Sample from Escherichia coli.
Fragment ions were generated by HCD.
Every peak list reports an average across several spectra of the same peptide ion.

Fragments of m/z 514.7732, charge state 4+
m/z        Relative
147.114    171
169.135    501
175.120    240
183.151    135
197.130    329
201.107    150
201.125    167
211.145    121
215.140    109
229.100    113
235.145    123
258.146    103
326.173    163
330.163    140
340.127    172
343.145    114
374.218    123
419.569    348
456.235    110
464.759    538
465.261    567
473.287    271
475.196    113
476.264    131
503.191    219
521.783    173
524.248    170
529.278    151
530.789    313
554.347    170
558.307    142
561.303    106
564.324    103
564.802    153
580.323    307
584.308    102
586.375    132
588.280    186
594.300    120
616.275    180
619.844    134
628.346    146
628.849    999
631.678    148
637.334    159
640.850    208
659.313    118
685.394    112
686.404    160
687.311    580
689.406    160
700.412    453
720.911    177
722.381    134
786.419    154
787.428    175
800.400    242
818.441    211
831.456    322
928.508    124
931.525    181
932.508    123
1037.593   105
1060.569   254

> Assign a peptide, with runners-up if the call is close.
YSDHIALPVEIEKREEK, probability 0.99

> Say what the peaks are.
628.85 is y10 2+; 687.31 is b6; 169.14 is int. PV-CO; 419.57 is y10 3+; 197.13 is int. PV; 530.79 is y8 2+; 580.32 is y9 2+; 1060.57 is y8; 800.40 is b7; 503.19 is b4; 818.44 is y6; 588.28 is a5; 931.53 is y7; 616.28 is b5; 720.91 is y12 2+; 521.78 is y8-H2O 2+; 340.13 is int. SDH; 147.11 is y1; 326.17 is int. PVE; 637.33 is b16 3+; 631.68 is y16 3+; 183.15 is int. LP-CO; 211.15 is int. LP; 659.31 is a6; 475.20 is a4; 685.39 is y11 2+; 561.30 is y4; 258.15 is y2-H2O; 564.32 is y14 3+

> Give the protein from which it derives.
Chaperone protein HtpG (htpG, P0A6Z3), residues 200 to 216.

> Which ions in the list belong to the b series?
b4, b5, b6, b7 and b16.

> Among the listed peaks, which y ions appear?
y1, y4, y6, y7, y8, y9, y10, y11, y12, y14 and y16.

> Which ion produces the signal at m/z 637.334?
It is b16 3+ at m/z 637.334: the first 16 residues (YSDHIALPVEIEKREE), charge 3+.